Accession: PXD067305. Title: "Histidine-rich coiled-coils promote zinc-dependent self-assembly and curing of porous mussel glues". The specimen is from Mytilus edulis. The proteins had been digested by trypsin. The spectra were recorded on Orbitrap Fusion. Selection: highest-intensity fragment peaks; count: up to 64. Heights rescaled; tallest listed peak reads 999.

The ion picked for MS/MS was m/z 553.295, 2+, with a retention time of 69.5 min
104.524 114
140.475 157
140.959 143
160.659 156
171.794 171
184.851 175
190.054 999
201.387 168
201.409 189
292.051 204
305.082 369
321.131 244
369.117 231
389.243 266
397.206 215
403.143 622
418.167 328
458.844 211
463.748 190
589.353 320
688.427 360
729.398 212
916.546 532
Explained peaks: y3 +LEK at 389.243, y5 +SI at 589.353, y6 +V at 688.427, y8 +DL at 916.546, b1 +(+42.01)-M(+15.99) at 190.054, b2 +D at 305.082, b3 +L at 418.167
Rank 1: (+42.01)-M(+15.99)DLVSILEK (confident)
Mods: acetylation on the N-terminus and oxidation on M1; Elemental formula: C48H84N10O17S; Monoisotopic mass: 1104.5737 Da; Bond coverage: 5 of 8; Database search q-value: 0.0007; Protein: KPNB1 (MEDL_46187, A0A8S3TQ48); Protein's organism: Mytilus edulis; Measured neutral mass: 1104.575 Da